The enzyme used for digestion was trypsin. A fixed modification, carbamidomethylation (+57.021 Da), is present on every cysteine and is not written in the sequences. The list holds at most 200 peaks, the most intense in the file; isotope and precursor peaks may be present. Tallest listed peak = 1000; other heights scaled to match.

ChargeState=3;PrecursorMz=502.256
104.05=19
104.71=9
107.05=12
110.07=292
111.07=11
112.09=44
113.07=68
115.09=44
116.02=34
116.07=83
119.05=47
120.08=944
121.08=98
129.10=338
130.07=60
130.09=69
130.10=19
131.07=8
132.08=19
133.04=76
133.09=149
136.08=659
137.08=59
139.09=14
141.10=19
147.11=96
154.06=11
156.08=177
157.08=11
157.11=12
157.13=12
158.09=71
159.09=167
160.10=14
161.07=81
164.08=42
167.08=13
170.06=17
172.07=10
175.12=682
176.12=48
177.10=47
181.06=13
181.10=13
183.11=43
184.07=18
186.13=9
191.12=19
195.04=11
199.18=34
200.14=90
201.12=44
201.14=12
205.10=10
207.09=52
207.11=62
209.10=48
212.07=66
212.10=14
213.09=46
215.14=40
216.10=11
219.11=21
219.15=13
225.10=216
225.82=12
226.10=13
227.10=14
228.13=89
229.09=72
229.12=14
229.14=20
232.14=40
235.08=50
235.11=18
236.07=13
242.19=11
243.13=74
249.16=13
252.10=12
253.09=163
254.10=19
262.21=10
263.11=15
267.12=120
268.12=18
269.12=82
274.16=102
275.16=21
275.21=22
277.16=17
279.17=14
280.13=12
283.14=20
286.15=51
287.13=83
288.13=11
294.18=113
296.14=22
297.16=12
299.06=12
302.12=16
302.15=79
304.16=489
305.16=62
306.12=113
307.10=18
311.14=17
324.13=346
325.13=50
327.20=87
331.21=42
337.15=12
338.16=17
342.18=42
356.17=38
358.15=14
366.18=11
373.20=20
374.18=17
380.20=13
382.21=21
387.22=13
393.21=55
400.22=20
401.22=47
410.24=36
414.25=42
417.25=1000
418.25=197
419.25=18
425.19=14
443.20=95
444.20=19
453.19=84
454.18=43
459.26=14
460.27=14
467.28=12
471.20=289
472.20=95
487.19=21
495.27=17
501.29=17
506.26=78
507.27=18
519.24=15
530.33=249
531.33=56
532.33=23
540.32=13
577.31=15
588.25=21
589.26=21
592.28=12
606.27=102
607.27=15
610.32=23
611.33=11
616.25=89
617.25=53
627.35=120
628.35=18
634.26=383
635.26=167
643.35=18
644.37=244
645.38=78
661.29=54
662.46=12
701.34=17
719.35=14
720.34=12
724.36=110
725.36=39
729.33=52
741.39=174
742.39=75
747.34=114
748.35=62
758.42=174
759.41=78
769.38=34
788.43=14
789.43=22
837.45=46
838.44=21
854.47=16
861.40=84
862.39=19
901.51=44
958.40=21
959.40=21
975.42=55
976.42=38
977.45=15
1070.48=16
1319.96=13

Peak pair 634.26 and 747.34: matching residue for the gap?
It works out to 113.08, which fits leucine or isoleucine (L/I) (residue mass 113.08).

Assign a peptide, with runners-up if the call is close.
DHAFYLNNLIER
Conf.: 99%

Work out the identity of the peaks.
175.12 → y1
304.16 → y2
417.25 → y3
530.33 → y4
644.37 → y5
758.42 → y6
253.09 → b2
324.13 → b3
471.20 → b4
634.26 → b5
747.34 → b6
374.18 → b6^2
157.11 → y1-H2O
158.09 → y1-NH3
286.15 → y2-H2O
287.13 → y2-NH3
400.22 → y3-NH3
627.35 → y5-NH3
741.39 → y6-NH3
854.47 → y7-NH3
235.08 → b2-H2O
306.12 → b3-H2O
453.19 → b4-H2O
616.25 → b5-H2O
729.33 → b6-H2O
958.40 → b8-NH3
225.10 → a2
296.14 → a3
443.20 → a4
606.27 → a5
719.35 → a6
191.12 → int. AF-CO
200.14 → int. LN-CO
209.10 → int. HA
215.14 → int. IE-CO
219.11 → int. AF
228.13 → int. LN
229.09 → int. NN
243.13 → int. IE
249.16 → int. YL-CO
277.16 → int. YL
283.14 → int. FY-CO
311.14 → int. FY
342.18 → int. LNN
356.17 → int. HAF
519.24 → int. HAFY
110.07 → imm H
112.09 → imm R-NH3
120.08 → imm F
136.08 → imm Y
111.07 → imm H isotope
121.08 → imm F isotope
137.08 → imm Y isotope
176.12 → y1 isotope
201.14 → int. LN-CO isotope
226.10 → a2 isotope
229.14 → int. LN isotope
254.10 → b2 isotope
288.13 → y2-NH3 isotope
305.16 → y2 isotope
325.13 → b3 isotope
418.25 → y3 isotope
419.25 → y3 2nd isotope
444.20 → a4 isotope
472.20 → b4 isotope
531.33 → y4 isotope
532.33 → y4 2nd isotope
607.27 → a5 isotope
628.35 → y5-NH3 isotope
635.26 → b5 isotope
645.38 → y5 isotope
720.34 → a6 isotope
742.39 → y6-NH3 isotope
748.35 → b6 isotope
759.41 → y6 isotope
959.40 → b8-NH3 isotope